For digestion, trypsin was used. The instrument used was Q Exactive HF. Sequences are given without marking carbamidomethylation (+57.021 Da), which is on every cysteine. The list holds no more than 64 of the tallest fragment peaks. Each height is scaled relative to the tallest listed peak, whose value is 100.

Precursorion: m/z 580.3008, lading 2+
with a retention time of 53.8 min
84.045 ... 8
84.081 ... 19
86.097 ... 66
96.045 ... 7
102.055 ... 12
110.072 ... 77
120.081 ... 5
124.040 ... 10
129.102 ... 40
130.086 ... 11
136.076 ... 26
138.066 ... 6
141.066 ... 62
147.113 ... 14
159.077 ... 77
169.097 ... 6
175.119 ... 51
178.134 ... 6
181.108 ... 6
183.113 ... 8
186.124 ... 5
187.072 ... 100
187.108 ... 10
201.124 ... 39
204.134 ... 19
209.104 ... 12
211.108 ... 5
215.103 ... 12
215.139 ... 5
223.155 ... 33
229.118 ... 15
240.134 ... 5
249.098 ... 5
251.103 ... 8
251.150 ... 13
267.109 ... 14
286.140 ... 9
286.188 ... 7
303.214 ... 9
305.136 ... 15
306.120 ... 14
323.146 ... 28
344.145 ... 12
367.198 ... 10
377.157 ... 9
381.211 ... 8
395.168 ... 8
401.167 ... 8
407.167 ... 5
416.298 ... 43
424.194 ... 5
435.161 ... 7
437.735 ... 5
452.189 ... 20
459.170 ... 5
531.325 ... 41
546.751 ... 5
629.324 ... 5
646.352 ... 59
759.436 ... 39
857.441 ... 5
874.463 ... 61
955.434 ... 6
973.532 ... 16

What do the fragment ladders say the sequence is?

A precursor at m/z 580.3008 with charge 2+ means a neutral mass of 1158.587 Da.

The y ions, taken from the C-terminus, build up from water plus a proton (19.018):
y1 175.119: +156.101 = R
y2 303.214: +128.095 = K
y3 416.298: +113.084 = L/I
y4 531.325: +115.027 = D
y5 646.352: +115.027 = D
y6 759.436: +113.084 = L/I
y7 874.463: +115.027 = D
y8 973.532: +99.069 = V
From the final y ion to the whole peptide (MH+): 186.06 = a gap, perhaps W, or A + D, or E + G

Here is the b series, read from the N-terminus and starting from a proton (1.007):
b 187.072: +186.065 = a gap, perhaps W, or A + D, or E + G
b 286.140: +99.068 = V
b 401.167: +115.027 = D

Combined: [186.065 Da]VDLDDLKR. These steps give only the mass of each gap. Read L as L or I.

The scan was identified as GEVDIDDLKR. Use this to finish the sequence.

The gap of 186.065 is GE, calculated 186.064.
The peptide's calculated mass is 1158.588 Da.

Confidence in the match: 0.99
Interpreted peaks:
mz,ion
175.119,y1
303.214,y2
416.298,y3
531.325,y4
646.352,y5
759.436,y6
874.463,y7
437.735,y7^2+
973.532,y8
187.072,b2
286.140,b3
401.167,b4
286.188,y2-NH3
629.324,y5-NH3
857.441,y7-NH3
159.077,a2
187.108,internal-VD-CO
201.124,internal-EV-CO
211.108,internal-EV-H2O
215.103,internal-VD
229.118,internal-EV
344.145,internal-EVD
459.170,internal-DIDD
84.045,E-H2O immonium
84.081,K-NH3 immonium
86.097,L/I immonium
102.055,E immonium